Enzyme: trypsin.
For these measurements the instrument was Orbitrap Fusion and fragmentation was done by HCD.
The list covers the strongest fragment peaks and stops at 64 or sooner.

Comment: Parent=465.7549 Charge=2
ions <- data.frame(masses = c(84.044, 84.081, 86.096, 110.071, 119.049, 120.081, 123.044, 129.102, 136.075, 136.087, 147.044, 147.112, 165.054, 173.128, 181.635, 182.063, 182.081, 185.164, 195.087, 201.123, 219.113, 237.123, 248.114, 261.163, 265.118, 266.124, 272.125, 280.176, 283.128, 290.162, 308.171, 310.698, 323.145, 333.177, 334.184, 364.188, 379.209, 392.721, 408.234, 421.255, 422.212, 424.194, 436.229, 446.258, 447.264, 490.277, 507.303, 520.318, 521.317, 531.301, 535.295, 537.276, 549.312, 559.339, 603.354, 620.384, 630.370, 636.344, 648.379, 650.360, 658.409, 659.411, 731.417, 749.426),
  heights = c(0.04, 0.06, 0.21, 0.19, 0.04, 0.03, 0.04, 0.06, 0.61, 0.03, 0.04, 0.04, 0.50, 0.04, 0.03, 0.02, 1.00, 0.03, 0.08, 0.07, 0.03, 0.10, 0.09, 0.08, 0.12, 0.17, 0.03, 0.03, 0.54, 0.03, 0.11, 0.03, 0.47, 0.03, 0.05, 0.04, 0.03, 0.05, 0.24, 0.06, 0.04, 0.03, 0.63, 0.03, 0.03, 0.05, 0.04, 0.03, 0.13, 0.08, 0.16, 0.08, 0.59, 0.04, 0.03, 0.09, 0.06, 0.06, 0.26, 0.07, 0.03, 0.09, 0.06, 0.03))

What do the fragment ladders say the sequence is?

The 2+ precursor ion, m/z 465.7549, has neutral mass 929.495 Da.

We read the b series from the N-terminus, starting from a proton (1.007):
b 266.124: +265.117 = a gap, perhaps H + Q
b 323.145: +57.021 = G
b 436.229: +113.084 = L/I
b 549.312: +113.083 = L/I
b 648.379: +99.067 = V
b 749.426: +101.047 = T
Delta (MH+ - H2O - last b): 163.07 = Y

What the steps support is <265.117>GLLVTY; they leave the rest open. Leu and Ile weigh the same, so both are written L.

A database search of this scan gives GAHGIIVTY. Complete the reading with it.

GAH weighs 265.117, for the gap of 265.117.
The whole peptide comes to 929.497 Da, against 929.495 measured.

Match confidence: 0.99
Peak identities: y1 182.081 | y2 283.128 | b3 266.124 | b4 323.145 | b5 436.229 | b6 549.312 | b7 648.379 | b8 749.426 | y2-H2O 265.118 | y3-H2O 364.188 | y7-H2O++ 392.721 | b3-H2O 248.114 | b6-H2O 531.301 | b7-H2O 630.370 | b8-H2O 731.417 | a5 408.234 | a6 521.317 | a7 620.384 | int VT-CO 173.128 | int HG 195.087 | int VT 201.123 | int HGI 308.171 | int AHGI 379.209 | int HGII 421.255 | imm(L/I) 86.096 | imm(H) 110.071 | imm(Y) 136.075